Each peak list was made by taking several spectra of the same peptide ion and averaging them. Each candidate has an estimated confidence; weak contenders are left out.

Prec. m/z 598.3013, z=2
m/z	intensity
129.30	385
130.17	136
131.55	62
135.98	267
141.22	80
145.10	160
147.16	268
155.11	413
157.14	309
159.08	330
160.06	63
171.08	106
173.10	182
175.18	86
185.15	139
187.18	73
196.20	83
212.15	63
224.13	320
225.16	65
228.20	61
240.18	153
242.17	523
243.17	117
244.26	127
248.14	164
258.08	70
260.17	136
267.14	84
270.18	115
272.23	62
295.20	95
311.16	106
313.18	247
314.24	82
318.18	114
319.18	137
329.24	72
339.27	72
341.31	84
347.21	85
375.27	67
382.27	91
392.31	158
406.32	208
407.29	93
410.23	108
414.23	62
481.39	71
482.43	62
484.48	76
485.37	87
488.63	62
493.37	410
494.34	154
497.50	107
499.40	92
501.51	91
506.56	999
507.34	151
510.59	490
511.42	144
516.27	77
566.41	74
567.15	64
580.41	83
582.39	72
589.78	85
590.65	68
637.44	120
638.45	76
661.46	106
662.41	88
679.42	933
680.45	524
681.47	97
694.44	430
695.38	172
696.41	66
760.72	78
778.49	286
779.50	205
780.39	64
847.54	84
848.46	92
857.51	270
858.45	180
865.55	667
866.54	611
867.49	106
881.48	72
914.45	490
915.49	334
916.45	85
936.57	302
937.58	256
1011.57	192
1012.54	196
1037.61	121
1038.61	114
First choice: ASTASVWSSATK
ID confidence: 99%
Modifications: none
Molecular formula: C51H82N14O19
Intensity explained: 30%
Backbone bonds with an ion: 10 of 11
Annotation: {"141.22": "b2-H2O", "147.16": "y1", "242.17": "b3-H2O", "248.14": "y2", "260.17": "b3", "313.18": "b4-H2O", "319.18": "y3", "406.32": "y4", "493.37": "y5", "494.34": "y5 isotope", "499.40": "b6-H2O", "679.42": "y6", "680.45": "y6 isotope", "778.49": "y7", "847.54": "y8-H2O", "848.46": "y8-NH3", "865.55": "y8", "936.57": "y9", "1037.61": "y10"}

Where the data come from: In terms of species, the sample is from Zea mays. Fragmentation was done with HCD. Fragment m/z values are accurate only to about 0.5.